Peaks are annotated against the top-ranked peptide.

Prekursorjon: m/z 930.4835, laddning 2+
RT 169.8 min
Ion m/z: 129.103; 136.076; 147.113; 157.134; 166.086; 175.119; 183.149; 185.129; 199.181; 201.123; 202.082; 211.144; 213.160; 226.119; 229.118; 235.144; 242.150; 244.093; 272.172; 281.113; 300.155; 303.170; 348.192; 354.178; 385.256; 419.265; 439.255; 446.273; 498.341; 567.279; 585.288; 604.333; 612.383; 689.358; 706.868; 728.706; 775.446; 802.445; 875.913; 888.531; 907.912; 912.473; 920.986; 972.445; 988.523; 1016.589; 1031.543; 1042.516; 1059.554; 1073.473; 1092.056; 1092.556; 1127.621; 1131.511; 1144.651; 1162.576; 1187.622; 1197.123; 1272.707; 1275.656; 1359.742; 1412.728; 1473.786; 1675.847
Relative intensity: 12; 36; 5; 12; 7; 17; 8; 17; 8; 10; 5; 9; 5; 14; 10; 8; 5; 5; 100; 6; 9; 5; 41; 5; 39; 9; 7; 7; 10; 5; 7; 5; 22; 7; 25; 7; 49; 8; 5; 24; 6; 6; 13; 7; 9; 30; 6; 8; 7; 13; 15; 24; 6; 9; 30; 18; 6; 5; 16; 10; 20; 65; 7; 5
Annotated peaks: y1+ 175.119, y2+ 272.172, y3+ 385.256, y4+ 498.341, y5+ 612.383, y6+ 775.446, y7+ 888.531, y8+ 1016.589, y9+ 1144.651, y10+ 1272.707, y11+ 1359.742, y12+ 1473.786, y14+ 1675.847, b2+ 185.129, b3+ 300.155, b9+ 972.445, y9-NH3+ 1127.621, a2+ 157.134, int(LP-CO) 183.149, int(LD-CO) 201.123, int(SN) 202.082, int(LP) 211.144, int(LD) 229.118, int(QI) 242.150, Imm-Y 136.076
Peptide call: ALDSNSQQQIYNLLPR (confidence 99%)
PTMs: none
Formula: C80H130N24O27
Matched intensity: 54%
Protein match: Transcription-associated protein 1 (Nipped-A, Q8I8U7)
Protein positions: 198-213
Species: Drosophila melanogaster
Measured neutral mass: 1858.952 Da
Order not fixed by the main ion series: A1-L2

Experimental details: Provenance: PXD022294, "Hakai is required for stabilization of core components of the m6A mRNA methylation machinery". The sample was prepared from Drosophila melanogaster. Recorded for this sample: strain: S2R+; material: cells; genotype: control knockdown (lacZ dsRNA). The protease here was trypsin. Spectra were recorded on Q Exactive Plus using HCD fragmentation.